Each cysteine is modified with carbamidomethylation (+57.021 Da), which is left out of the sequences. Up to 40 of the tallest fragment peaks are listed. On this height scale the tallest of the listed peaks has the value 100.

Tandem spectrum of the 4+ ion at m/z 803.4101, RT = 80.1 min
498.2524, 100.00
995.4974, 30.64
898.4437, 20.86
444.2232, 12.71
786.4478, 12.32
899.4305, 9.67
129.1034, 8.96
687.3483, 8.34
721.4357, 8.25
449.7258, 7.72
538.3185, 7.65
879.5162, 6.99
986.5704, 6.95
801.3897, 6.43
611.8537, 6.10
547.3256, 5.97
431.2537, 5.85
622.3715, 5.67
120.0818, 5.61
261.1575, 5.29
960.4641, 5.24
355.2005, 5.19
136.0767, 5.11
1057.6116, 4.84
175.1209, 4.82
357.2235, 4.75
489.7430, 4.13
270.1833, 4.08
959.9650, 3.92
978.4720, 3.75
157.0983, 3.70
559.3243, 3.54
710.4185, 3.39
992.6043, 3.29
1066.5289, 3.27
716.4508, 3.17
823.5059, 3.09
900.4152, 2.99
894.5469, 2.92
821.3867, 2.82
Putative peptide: GVLSQAMVMCASSPEKIEILAPPNGSVPGDR (prob. 0.90)
Modifications: only the fixed ones; Calculated mass: 3209.5883 Da; Mass error: +7.2 ppm; Protein match: Aminoacyl tRNA synthase complex-interacting multifunctional protein 1 (AIMP1, Q12904); Residues: 220-250
Explained peaks: a2 (129.1034) | b2 (157.0983) | y1 (175.1209) | b3 (270.1833) | PEK internal (355.2005) | y4 (444.2232) | y9^2 (449.7258) | y10-NH3^2 (489.7430) | y10^2 (498.2524) | b7 (687.3483) | PEKIEI internal (710.4185) | y8 (801.3897) | y9 (898.4437) | b18^2 (959.9650) | b18^2 M+1 (960.4641) | y10-NH3 (978.4720) | y10 (995.4974) | y11 (1066.5289)

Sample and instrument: The origin of the sample is Homo sapiens. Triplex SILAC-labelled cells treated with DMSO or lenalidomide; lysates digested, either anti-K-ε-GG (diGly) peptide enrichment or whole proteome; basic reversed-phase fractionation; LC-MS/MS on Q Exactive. Proteins were subjected to digestion with trypsin. The peptide ions were fragmented by HCD.